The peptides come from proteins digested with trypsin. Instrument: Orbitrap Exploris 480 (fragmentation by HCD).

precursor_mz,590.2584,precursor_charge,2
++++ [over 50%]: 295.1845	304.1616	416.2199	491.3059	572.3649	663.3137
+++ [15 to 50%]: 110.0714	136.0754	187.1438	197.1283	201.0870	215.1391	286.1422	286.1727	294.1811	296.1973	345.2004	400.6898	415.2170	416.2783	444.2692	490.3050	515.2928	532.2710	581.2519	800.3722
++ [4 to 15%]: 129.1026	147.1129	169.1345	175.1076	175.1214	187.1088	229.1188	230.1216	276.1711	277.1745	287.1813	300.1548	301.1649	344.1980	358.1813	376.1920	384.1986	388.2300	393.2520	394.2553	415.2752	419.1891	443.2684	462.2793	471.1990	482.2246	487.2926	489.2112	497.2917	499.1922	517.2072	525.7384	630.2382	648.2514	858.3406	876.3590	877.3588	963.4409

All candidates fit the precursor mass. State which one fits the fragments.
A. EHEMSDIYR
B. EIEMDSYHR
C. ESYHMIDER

C: ESYHMIDER. Matching the b and y ions to the spectrum gives 2 for A, 2 for B and 13 for C.

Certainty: confident
Peak labels:
304.1616 → y(2)
663.3137 → y(5)
581.2519 → prec-H2O^2
400.6898 → y(6)^2
110.0714 → immonium H
800.3722 → y(6)
136.0754 → immonium Y
532.2710 → y(4)
517.2072 → b(4)
499.1922 → b(4)-H2O
877.3588 → b(7) 13C
876.3590 → b(7)
858.3406 → b(7)-H2O
419.1891 → y(3)
175.1214 → y(1)
489.2112 → a(4)
482.2246 → y(7)^2
648.2514 → b(5)
525.7384 → y(8)^2
963.4409 → y(7)
630.2382 → b(5)-H2O